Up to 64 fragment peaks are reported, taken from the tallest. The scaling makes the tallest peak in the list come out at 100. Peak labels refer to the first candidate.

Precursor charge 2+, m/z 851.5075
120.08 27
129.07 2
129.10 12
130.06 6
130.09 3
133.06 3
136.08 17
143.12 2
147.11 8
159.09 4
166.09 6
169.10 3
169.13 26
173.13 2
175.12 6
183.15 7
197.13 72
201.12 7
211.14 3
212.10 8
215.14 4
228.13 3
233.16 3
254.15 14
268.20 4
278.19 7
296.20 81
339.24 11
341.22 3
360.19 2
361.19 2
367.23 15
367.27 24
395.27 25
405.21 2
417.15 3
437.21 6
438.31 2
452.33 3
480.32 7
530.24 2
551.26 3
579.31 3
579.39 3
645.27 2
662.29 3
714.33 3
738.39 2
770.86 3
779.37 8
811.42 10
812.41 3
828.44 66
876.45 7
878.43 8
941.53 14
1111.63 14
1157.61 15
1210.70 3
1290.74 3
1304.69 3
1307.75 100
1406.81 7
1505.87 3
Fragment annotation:
y1	175.12
y7	828.44
y8	941.53
y10	1111.63
y11	1210.70
y12	1307.75
y13	1406.81
y14	1505.87
b2	197.13
b3	296.20
b4	395.27
y7-NH3	811.42
y12-NH3	1290.74
b3-H2O	278.19
a2	169.13
a3	268.20
a4	367.27
internal LP-CO	183.15
internal LP	211.14
internal PVG	254.15
internal PVGLL	480.32
Call: VPVVPVGLLPPSMQIR
Assignment confidence: 0.99
Mods: none; Elemental formula: C79H136N20O19S; Precursor mass error: -0.4 ppm; Intensity explained: 67%; Bonds covered: 8 of 15; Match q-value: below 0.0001

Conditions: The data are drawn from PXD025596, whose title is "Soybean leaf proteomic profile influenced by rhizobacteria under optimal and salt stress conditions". Derived from Glycine max. The sample: material: leaf; setting: growth chamber, vermiculite; time: 28 days after planting. The enzyme used for digestion was trypsin. The mass spectrometer used for acquisition was Q Exactive HF.